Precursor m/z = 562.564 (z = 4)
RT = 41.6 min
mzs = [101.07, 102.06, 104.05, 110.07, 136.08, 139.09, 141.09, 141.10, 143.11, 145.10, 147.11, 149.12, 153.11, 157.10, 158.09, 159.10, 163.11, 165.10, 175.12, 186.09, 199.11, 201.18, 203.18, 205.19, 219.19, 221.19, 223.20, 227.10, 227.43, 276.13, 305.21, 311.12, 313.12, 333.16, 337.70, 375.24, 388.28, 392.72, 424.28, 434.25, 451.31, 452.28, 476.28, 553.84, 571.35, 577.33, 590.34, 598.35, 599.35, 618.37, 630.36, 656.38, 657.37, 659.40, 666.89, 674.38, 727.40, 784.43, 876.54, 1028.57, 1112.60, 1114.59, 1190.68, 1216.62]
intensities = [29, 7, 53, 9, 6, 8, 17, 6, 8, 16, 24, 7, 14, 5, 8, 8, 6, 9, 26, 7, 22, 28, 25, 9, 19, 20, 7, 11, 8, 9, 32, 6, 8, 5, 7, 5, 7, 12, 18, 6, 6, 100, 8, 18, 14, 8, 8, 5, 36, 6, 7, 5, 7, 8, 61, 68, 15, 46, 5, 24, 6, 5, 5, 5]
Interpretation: (+304.21)-FFQGMPEK(+304.21)PTTTVR 99%
Mods: an iTRAQ 8-plex tag on the N-terminus and an iTRAQ 8-plex tag on K8 | Chemical formula: C88[13C]14H163N25[15N]2O27S | Calculated monoisotopic mass: 2246.2343 Da | Intensity explained: 60% | Measured neutral mass: 2246.227 Da
Assigned peaks: 175.12: y(1) | 375.24: y(3) | 476.28: y(4) | 577.33: y(5) | 674.38: y(6) | 337.70: y(6) 2+ | 553.84: y(7) 2+ | 618.37: y(8) 2+ | 666.89: y(9) 2+ | 452.28: b(1) | 599.35: b(2) | 727.40: b(3) | 784.43: b(4) | 158.09: y(1)-NH3 | 656.38: y(6)-H2O | 657.37: y(6)-NH3 | 424.28: a(1) | 571.35: a(2) | 186.09: int QG | 199.11: int PT | 227.10: int PE | 276.13: int FQ | 333.16: int FQG | 659.40: int PEK(+304.21) | 101.07: imm Q | 102.06: imm E | 104.05: imm M

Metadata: The sample was prepared from Capra hircus. Proteins were subjected to digestion with trypsin. Measured on Q Exactive HF.